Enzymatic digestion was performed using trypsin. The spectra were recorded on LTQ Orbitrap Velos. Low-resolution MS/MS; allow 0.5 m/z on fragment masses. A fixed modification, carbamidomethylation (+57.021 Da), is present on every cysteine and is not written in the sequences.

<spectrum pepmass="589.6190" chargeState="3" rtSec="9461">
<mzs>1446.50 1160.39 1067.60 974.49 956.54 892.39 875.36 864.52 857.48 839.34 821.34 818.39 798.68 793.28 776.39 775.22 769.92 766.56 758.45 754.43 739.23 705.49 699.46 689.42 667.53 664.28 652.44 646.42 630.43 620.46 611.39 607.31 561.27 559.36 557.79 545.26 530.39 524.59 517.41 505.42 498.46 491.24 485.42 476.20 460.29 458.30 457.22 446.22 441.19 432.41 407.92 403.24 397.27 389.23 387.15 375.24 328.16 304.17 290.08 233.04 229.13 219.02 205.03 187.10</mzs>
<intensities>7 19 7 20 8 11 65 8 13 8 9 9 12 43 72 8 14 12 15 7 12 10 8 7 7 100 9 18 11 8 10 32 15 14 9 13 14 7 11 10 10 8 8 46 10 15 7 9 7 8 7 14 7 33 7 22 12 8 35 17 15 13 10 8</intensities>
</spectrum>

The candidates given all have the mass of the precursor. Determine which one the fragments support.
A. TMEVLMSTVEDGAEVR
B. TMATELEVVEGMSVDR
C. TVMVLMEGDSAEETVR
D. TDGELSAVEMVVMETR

Answer: B

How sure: 99%
Fragment assignments: y6 at 664.28, b7 at 776.39, b8 at 875.36, y4 at 476.20, y7 at 793.28, y2 at 290.08, y3 at 389.23, y5 at 607.31, b9 at 974.49, b11 at 1160.39, b12++ at 646.42, b2 at 233.04, b14++ at 739.23, y8 at 892.39, a2 at 205.03, y7-H2O at 775.22, b9-H2O at 956.54, b4-H2O at 387.15, y7++ at 397.27